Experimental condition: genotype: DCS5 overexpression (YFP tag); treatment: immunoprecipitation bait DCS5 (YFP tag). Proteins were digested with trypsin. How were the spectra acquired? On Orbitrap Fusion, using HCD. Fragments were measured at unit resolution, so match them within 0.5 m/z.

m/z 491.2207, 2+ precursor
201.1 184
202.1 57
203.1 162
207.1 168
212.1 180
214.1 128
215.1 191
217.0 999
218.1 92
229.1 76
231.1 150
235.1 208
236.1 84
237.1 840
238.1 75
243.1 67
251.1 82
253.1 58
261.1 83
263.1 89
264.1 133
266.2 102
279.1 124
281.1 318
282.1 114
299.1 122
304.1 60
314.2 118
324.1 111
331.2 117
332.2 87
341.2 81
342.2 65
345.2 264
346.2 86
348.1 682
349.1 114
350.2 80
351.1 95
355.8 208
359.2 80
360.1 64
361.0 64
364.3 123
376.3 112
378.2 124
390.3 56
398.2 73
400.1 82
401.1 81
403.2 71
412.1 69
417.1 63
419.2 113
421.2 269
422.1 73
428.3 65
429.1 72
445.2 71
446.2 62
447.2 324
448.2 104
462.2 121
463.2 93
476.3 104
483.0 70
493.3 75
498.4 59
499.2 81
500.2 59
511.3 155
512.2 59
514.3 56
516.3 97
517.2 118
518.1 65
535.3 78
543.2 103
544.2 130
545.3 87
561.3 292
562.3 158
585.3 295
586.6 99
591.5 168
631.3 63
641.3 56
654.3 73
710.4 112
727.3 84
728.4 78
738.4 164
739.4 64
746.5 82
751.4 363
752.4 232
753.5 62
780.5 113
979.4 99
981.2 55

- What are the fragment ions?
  {"217.0": "b2", "237.1": "y2", "324.1": "y3", "348.1": "b3", "403.2": "y4-H2O", "421.2": "y4", "422.1": "y4 iso1", "429.1": "b4-H2O", "447.2": "b4", "448.2": "b4 iso1", "517.2": "y5-H2O", "535.3": "y5", "543.2": "b5-H2O", "544.2": "b5-NH3", "561.3": "b5", "641.3": "b6-NH3", "727.3": "b7-H2O"}

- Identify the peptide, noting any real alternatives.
  SEMVNPSFA
Conf.: 99%
Other possibilities: none in contention

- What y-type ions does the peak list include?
  y2, y3, y4 and y5.

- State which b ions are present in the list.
  b2, b3, b4 and b5.

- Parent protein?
  Acetyl-coenzyme A carboxylase carboxyl transferase subunit alpha, chloroplastic (CAC3, Q9LD43), residues 761 to 769; number of other genes with the same peptide: 2.